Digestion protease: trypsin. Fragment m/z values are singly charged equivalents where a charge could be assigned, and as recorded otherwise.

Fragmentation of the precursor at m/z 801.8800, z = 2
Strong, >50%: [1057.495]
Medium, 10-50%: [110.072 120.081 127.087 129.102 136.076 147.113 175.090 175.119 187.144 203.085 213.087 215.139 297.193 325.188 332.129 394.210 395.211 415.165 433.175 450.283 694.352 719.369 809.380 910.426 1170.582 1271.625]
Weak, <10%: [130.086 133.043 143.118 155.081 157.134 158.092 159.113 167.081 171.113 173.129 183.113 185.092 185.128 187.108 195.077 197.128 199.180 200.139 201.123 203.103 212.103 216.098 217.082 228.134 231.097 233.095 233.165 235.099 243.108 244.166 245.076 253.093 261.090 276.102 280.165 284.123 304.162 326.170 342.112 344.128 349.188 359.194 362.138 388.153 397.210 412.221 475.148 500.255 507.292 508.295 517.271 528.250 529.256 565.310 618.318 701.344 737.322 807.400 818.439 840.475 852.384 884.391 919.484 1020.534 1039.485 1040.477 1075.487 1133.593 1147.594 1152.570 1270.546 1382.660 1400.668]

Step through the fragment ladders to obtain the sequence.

The precursor is at m/z 801.8800, its charge is 2+, and its neutral mass is 1601.745 Da.

Starting from water plus a proton (19.018), the y series reads from the C-terminus:
y1 175.119: +156.101 = R
y3 450.283: +275.164 = a gap that may be F + K (this step gives no order)
y4 565.310: +115.027 = D
y5 694.352: +129.042 = E
y6 809.380: +115.028 = D
y7 910.426: +101.046 = T
y8 1057.495: +147.069 = F
y9 1170.582: +113.087 = L/I
y10 1271.625: +101.043 = T
y11 1400.668: +129.043 = E
From the last y ion to the intact peptide (MH+): 202.08 = a gap that may be A + M, or T + T (this step gives no order)

The b series is read from the N-terminus and starts from a proton (1.007):
b2 203.085: +202.078 = a gap that may be A + M, or D + S, or T + T (this step gives no order)
b3 332.129: +129.044 = E
b4 433.175: +101.046 = T

What the steps support is [gap 202.078]ETLFTDED[gap 275.164]R; they leave the rest open. Any L could be I.

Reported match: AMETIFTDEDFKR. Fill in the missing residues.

AM weighs 202.078, for the gap of 202.078.
FK weighs 275.163, for the gap of 275.164.
Its calculated mass is 1601.740 Da, and the precursor gives 1601.745.

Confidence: confident, 99%
Matched peaks: 175.119 y1+, 450.283 y3+, 565.310 y4+, 694.352 y5+, 809.380 y6+, 910.426 y7+, 1057.495 y8+, 529.256 y8++, 1170.582 y9+, 1271.625 y10+, 1400.668 y11+, 203.085 b2+, 332.129 b3+, 433.175 b4+, 158.092 y1-NH3+, 1039.485 y8-H2O+, 1040.477 y8-NH3+, 1152.570 y9-H2O+, 1382.660 y11-H2O+, 415.165 b4-H2O+, 528.250 b5-H2O+, 175.090 a2+, 187.144 internal-TI-CO, 197.128 internal-TI-H2O, 203.103 internal-ET-CO, 213.087 internal-ET-H2O, 215.139 internal-TI, 217.082 internal-TD, 231.097 internal-ET, 233.095 internal-ME-CO, 245.076 internal-DE, 261.090 internal-ME, 344.128 internal-MET-H2O, 362.138 internal-MET, 120.081 imm F